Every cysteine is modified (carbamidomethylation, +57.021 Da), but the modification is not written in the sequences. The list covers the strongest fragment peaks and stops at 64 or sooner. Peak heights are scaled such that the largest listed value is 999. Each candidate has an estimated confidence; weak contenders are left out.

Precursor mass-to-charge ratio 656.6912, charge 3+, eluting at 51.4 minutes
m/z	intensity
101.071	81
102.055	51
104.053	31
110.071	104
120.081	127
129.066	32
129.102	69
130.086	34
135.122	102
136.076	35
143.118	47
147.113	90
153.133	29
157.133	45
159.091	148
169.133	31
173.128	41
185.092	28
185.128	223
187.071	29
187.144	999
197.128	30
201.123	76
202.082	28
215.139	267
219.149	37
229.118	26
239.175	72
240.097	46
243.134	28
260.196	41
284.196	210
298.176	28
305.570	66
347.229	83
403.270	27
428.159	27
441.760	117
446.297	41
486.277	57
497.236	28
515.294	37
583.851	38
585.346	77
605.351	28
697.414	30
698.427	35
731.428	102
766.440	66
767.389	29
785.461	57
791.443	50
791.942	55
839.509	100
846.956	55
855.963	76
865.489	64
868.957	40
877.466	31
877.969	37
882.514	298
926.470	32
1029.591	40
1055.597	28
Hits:
- TLEGMGAVHALR[Deamidated]GEVVSIK (very low, 35%)
Measured neutral mass: 1967.052 Da
Explained peaks:
187.144: a2
215.139: b2
110.071: imm H
731.428: y7
147.113: y1
347.229: y3
129.102: y1-H2O
102.055: imm E
260.196: y2
446.297: y4
868.957: y17-NH3 2+
877.969: y17 2+ isotope
130.086: y1-NH3
104.053: imm M
877.466: y17 2+
197.128: b2-H2O
605.351: y11 2+

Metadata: Material from Mus musculus was analysed. Conditions of this sample: treatment: pulsed SILAC heavy lysine diet. enzyme=trypsin. Fragmented by HCD.